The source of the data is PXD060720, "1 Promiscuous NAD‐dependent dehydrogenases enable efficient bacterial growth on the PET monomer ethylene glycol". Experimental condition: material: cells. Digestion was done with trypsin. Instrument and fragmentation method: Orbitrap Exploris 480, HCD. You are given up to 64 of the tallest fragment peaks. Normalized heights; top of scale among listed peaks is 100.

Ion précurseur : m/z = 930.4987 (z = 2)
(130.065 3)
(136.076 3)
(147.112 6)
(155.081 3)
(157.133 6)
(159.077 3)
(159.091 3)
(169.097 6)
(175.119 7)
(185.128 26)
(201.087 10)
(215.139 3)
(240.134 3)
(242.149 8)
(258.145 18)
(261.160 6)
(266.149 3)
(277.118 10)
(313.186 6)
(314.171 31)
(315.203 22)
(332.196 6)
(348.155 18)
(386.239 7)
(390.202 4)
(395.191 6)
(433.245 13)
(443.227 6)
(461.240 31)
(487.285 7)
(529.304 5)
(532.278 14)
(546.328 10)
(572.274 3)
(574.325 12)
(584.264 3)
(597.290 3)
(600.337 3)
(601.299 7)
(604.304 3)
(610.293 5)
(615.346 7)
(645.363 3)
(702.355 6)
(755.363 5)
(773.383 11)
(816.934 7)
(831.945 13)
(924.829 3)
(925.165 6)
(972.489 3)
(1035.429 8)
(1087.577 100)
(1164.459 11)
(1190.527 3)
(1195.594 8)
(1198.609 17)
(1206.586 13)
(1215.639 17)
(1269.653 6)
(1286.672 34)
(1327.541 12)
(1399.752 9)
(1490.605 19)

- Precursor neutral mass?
  First m/z − 1.00728, then × 2: 1858.983 Da.

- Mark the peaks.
  147.112 y_1, 315.203 y_3, 386.239 y_4, 487.285 y_5, 615.346 y_6, 1087.577 y_10, 1215.639 y_11, 1286.672 y_12, 1399.752 y_13, 185.128 b_2, 314.171 b_3, 461.240 b_4, 574.325 b_5, 645.363 b_6, 1198.609 y_11-17, 1269.653 y_12-17, 443.227 b_4-18, 157.133 a_2, 433.245 a_4, 546.328 a_5, 169.097 internal AP, 201.087 internal AE, 240.134 internal APA, 261.160 internal FL, 277.118 internal EF, 313.186 internal LAQ, 332.196 internal FLA, 348.155 internal AEF, 390.202 internal EFL, 601.299 internal PDLFQ

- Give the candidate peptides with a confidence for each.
  1. LAEFLAQPDLFQTAPAK (confidence 0.99)
Probably mixed in: TGVIYYENDSDVNESR (2+), giving 159.077 b_2, 175.119 y_1, 258.145 b_3, 604.304 y_5, 1035.429 y_9, 1327.541 y_11, 1490.605 y_12